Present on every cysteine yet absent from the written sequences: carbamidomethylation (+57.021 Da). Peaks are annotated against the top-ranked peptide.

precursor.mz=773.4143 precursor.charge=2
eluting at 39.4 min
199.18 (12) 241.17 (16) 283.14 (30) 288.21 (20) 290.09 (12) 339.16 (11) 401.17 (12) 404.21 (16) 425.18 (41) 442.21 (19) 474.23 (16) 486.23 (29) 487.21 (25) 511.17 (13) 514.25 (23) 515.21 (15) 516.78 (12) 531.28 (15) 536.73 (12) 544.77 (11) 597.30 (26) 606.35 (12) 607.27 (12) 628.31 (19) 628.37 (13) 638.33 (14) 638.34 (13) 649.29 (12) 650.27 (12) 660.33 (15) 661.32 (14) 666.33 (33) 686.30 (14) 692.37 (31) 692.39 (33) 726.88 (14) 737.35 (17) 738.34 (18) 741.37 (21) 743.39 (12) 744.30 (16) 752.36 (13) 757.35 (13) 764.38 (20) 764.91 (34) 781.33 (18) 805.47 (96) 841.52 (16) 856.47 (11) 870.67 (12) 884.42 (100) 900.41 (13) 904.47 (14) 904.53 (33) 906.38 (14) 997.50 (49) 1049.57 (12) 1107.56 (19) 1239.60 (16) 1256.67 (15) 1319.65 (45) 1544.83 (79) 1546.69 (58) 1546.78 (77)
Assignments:
199.18: a2+
288.21: y2+
514.25: b5+
660.33: y12++
692.37: y6+
741.37: b7+
764.91: precursor-NH3++
805.47: y7+
904.53: y8+
1319.65: y12+
Leading candidate: LLDGDQVISM[Oxidation]AVLR (good)
Modifications: oxidation on M10 | Precursor error: -5.9 ppm | From protein: DNA gyrase subunit A (gyrA, A0A0H3C8L4) | Location: 730-743 | Organism: Caulobacter vibrioides | Order not shown by the fragments: D3-D5, S9-V12, L13-R14

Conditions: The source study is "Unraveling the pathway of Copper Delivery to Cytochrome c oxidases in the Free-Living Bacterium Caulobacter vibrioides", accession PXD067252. The biological source of the sample is Caulobacter vibrioides NA1000. Experimental condition: strain: NA1000; material: whole cells. Peptides were produced with trypsin as the protease. Mass spectrometer: timsTOF Pro.